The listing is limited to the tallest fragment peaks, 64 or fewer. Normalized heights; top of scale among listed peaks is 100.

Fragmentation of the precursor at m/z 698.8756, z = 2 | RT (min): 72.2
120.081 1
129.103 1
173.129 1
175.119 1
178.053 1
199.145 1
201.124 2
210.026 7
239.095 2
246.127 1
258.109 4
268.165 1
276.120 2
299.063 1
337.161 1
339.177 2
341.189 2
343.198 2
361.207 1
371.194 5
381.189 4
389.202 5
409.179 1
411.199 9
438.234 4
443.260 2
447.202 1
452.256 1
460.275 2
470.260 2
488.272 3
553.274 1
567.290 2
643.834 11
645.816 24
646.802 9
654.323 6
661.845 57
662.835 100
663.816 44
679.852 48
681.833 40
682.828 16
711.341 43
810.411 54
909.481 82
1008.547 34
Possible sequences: {"TSSLVVVGSYTAGR": "99%"}
Calculated monoisotopic mass: 1395.7358 Da | Share of listed intensity explained: 38% | Backbone bonds with an ion: 8 of 13 | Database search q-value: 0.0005 | Neutral mass: 1395.737 Da | Order not fixed by the main ion series: T1-S3, Y10-G13
Fragment annotation: y(1) (175.119) | b(3)-H2O (258.109) | b(3) (276.120) | int VVGS (343.198) | a(4) (361.207) | b(4)-H2O (371.194) | b(4) (389.202) | a(5) (460.275) | b(5)-H2O (470.260) | b(5) (488.272) | y(5) (567.290) | y(6) (654.323) | y(7) (711.341) | y(8) (810.411) | y(9) (909.481) | y(10) (1008.547)

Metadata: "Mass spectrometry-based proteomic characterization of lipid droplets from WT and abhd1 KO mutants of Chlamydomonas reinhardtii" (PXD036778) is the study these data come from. The sample analysed here came from Chlamydomonas reinhardtii. Recorded for this sample: material: isolated lipid droplets; treatment: nitrogen starvation; genotype: abhd1-2 knockout. The digestion used trypsin. Mass spectrometer: Q Exactive HF.